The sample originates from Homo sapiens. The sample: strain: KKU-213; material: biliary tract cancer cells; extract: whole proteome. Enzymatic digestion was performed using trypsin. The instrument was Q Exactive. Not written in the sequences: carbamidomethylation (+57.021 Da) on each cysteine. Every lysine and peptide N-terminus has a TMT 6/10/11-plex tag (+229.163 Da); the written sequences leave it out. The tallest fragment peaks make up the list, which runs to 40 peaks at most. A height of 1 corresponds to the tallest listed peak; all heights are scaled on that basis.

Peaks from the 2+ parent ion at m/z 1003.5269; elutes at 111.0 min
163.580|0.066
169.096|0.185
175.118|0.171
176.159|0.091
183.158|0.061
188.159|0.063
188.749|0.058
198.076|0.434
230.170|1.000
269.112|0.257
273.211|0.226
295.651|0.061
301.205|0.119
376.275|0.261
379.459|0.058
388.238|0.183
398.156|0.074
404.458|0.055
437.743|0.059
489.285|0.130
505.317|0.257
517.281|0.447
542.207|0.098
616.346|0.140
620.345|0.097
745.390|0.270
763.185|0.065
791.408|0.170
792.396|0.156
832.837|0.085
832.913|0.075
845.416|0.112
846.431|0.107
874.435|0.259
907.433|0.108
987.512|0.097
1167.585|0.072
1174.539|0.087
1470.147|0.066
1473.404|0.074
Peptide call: ASEVEEILDGNDEK
Confidence: 90%
Alternative assignments: n/a
Calculated monoisotopic mass: 2005.0257 Da
Error: +6.7 ppm
Share of listed intensity explained: 57%
Bond coverage: 11 of 13
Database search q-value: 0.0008
Protein: SWI/SNF-related matrix-associated actin-dependent regulator of chromatin subfamily B member 1 (SMARCB1, Q12824)
Protein positions: 93-106
Precursor neutral mass: 2005.039 Da
Residues the ladder does not order: L8-D9, G10-N11
Peak identities:
| m/z | ion |
|---|---|
| 376.275 | y1 |
| 505.317 | y2 |
| 620.345 | y3 |
| 791.408 | y5 |
| 301.205 | b1 |
| 388.238 | b2 |
| 517.281 | b3 |
| 616.346 | b4 |
| 745.390 | b5 |
| 874.435 | b6 |
| 987.512 | b7 |
| 273.211 | a1 |
| 489.285 | a3 |
| 230.170 | cleaved tag |